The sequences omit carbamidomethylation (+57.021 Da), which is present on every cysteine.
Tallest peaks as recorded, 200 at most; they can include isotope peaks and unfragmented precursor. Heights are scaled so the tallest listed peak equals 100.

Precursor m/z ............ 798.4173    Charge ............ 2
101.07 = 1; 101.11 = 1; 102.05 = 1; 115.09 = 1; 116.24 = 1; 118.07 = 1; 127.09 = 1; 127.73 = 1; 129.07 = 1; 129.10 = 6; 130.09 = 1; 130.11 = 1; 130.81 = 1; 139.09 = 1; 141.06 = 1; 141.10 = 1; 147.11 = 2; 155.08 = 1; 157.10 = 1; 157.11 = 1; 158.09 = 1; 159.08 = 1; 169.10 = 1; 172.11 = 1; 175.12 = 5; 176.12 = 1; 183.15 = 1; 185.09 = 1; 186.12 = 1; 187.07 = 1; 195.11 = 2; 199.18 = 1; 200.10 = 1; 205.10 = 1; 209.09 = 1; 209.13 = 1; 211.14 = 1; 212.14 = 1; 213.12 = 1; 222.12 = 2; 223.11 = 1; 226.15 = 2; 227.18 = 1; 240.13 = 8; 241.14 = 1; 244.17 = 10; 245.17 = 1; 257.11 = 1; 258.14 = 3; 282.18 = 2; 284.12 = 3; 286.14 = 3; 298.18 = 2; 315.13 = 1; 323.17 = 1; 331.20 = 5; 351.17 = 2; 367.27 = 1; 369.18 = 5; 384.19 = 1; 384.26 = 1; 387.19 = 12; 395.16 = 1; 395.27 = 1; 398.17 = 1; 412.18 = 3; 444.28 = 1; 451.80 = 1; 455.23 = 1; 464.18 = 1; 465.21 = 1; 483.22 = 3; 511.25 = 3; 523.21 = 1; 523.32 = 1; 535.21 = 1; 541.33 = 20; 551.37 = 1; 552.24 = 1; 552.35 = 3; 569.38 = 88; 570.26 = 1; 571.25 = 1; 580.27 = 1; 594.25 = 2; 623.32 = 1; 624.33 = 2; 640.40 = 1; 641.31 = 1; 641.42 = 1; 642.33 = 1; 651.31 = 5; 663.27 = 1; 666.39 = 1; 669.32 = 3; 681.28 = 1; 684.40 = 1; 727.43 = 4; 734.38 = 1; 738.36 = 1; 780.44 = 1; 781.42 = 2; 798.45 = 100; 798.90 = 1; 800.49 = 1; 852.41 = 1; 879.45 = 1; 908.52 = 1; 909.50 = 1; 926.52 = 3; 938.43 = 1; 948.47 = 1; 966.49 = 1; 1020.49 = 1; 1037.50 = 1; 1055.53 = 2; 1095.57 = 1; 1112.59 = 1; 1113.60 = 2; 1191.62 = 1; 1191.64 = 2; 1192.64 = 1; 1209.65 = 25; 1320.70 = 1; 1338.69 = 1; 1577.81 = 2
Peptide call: EKEPGEQASVPLSPK
Probability correct: 99%
Modified residues: none
Chemical formula: C69H114N18O25
Monoisotopic mass: 1594.8203 Da
Bonds covered: 11 of 14
Measured neutral mass: 1594.820 Da
Residues the ladder does not order: E1-K2, G5-E6, Q7-A8
Peak assignments:
147.11,y1
244.17,y2
331.20,y3
444.28,y4
541.33,y5
640.40,y6
727.43,y7
926.52,y9
1112.59,y11
1209.65,y12
1338.69,y13
258.14,b2
387.19,b3
129.10,y1-18
130.09,y1-17
226.15,y2-18
523.32,y5-18
908.52,y9-18
909.50,y9-17
1095.57,y11-17
1191.64,y12-18
240.13,b2-18
369.18,b3-18
938.43,b9-18
1037.50,b10-18
102.05,a1
127.09,PG-28 internal
141.06,AS-18 internal
155.08,PG internal
157.10,SP-28 internal
159.08,AS internal
172.11,QA-28 internal
183.15,PL-28 internal
185.09,SP internal
187.07,GE internal
200.10,QA internal
211.14,PL internal
284.12,EPG internal
298.18,PLS internal
315.13,GEQ internal
412.18,PGEQ internal
483.22,PGEQA internal
101.07,imm(Q)
101.11,imm(K)
130.11,y1-18 13C
241.14,b2-18 13C
245.17,y2 13C
1192.64,y12-18 13C

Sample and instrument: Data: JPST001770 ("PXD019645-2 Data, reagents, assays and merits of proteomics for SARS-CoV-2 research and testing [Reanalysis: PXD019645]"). Peptides were produced with trypsin as the protease. The instrument in this experiment was Orbitrap Fusion Lumos.